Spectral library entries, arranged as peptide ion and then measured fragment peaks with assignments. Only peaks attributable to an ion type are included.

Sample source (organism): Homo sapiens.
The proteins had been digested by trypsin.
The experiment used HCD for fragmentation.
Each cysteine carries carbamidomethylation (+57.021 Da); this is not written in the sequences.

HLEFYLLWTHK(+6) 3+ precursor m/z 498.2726
(120.081,78) [imm(F)]
(136.076,999) [imm(Y)]
(153.133,71) [y1]
(159.092,201) [imm(W)]
(223.155,144) [a2]
(239.114,162) [internal TH]
(251.150,329) [b2]
(272.181,190) [y2-H2O]
(289.161,58) [y4++]
(290.192,457) [y2]
(345.704,82) [y5++]
(362.182,91) [b3-H2O]
(380.193,244) [b3]
(391.239,358) [y3]
(425.194,86) [internal WTH]
(527.261,703) [b4]
(559.306,85) [y4-H2O]
(577.318,620) [y4]
P(correct): 99%